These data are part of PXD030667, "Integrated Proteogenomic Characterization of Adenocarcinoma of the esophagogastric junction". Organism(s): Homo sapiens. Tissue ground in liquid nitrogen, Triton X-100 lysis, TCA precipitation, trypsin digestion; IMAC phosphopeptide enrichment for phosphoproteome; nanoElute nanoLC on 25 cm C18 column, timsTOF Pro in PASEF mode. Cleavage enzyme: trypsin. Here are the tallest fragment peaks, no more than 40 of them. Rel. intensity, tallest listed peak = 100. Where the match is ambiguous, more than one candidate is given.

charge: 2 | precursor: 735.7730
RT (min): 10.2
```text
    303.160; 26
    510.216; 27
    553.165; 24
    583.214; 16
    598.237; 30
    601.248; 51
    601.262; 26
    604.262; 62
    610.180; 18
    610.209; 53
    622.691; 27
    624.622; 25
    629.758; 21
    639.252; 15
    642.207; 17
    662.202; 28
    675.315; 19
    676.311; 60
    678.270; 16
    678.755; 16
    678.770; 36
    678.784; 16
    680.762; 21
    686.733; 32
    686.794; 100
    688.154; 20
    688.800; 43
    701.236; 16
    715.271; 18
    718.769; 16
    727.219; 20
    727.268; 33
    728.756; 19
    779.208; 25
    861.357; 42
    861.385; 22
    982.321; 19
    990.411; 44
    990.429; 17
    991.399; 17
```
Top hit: GNT[Phospho]QEDAADGEQR
Reliability: confident
Runners-up: none found
Modified residues: phosphorylation on T3
Chemical formula: C52H84N19O29P
Precursor mass error: -7.2 ppm
Backbone bonds with an ion: 5 of 12
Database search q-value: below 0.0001
From protein: Apolipoprotein B receptor (APOBR, Q0VD83)
Position in protein: 635-647
Protein's organism: Homo sapiens
Measured neutral mass: 1469.531 Da
Residues whose order the peaks leave open: G1-Q4, D6-A7, G10-R13
Matched peaks:
```text
    303.160; 26 <unassigned>
    510.216; 27 <unassigned>
    553.165; 24 <int. NT[Phospho]QE>
    583.214; 16 <unassigned>
    598.237; 30 <unassigned>
    601.248; 51 <unassigned>
    601.262; 26 <y(11)-H3PO4 2+>
    604.262; 62 <y(5)>
    610.180; 18 <b(5)>
    610.209; 53 <unassigned>
    622.691; 27 <unassigned>
    624.622; 25 <unassigned>
    629.758; 21 <unassigned>
    639.252; 15 <unassigned>
    642.207; 17 <unassigned>
    662.202; 28 <unassigned>
    675.315; 19 <y(6)>
    676.311; 60 <unassigned>
    678.270; 16 <unassigned>
    678.755; 16 <unassigned>
    678.770; 36 <unassigned>
    678.784; 16 <unassigned>
    680.762; 21 <unassigned>
    686.733; 32 <unassigned>
    686.794; 100 <prec-H3PO4 2+>
    688.154; 20 <unassigned>
    688.800; 43 <unassigned>
    701.236; 16 <unassigned>
    715.271; 18 <unassigned>
    718.769; 16 <unassigned>
    727.219; 20 <unassigned>
    727.268; 33 <prec-NH3 2+>
    728.756; 19 <unassigned>
    779.208; 25 <b(7)-NH3>
    861.357; 42 <y(8)>
    861.385; 22 <unassigned>
    982.321; 19 <b(9)>
    990.411; 44 <y(9)>
    990.429; 17 <unassigned>
    991.399; 17 <unassigned>
```